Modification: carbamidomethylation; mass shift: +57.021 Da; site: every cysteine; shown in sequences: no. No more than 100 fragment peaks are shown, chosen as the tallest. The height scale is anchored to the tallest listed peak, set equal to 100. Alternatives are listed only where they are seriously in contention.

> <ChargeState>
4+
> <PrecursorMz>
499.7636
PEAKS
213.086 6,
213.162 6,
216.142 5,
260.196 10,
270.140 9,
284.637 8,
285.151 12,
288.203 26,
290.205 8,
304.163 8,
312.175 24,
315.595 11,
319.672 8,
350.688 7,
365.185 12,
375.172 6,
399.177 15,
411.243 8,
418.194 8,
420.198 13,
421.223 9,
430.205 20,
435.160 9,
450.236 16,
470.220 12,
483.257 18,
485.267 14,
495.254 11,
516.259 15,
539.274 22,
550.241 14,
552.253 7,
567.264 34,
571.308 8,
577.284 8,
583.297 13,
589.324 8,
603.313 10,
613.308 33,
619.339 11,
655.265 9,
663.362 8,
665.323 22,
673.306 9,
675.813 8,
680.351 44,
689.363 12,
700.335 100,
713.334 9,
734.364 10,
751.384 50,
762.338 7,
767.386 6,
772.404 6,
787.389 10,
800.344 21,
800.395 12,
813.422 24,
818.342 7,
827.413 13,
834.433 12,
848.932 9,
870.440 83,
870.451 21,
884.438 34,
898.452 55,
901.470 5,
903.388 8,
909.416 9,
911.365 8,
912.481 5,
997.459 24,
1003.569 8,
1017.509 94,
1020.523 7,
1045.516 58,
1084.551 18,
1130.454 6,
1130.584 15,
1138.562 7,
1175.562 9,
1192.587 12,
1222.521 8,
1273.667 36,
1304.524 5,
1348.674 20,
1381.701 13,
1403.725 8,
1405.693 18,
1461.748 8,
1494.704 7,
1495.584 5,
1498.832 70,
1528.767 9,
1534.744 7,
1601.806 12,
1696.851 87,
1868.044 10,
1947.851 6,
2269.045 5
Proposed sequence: VSLPAFNHLFGLSDSVHR
Certainty: very high
Calculated mass: 1995.0326 Da; Precursor mass error: -3.7 ppm; Explained intensity: 37%; Backbone bonds with an ion: 12 of 17; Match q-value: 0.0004
What each peak is: 700.335 = y6, 1017.509 = y9, 1696.851 = y15, 870.440 = y8, 680.351 = int(PAFNHL), 567.264 = int(PAFNH), 613.308 = y5, 813.422 = y7, 312.175 = y2, 430.205 = int(PAFN), 1130.584 = y10, 399.177 = int(FNH), 1381.701 = y12, 800.395 = y14 2+, 834.433 = b16-NH3 2+, 495.254 = parent-H2O 4+, 1528.767 = y13, 848.932 = y15 2+, 411.243 = y3

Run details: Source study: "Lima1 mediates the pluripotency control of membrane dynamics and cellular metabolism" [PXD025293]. This sample is of Mus musculus origin. Digestion protease: trypsin. Mass spectrometer used: timsTOF Pro. These are deconvoluted peaks, so an ion of higher charge, the precursor included, can appear at its 1+ m/z.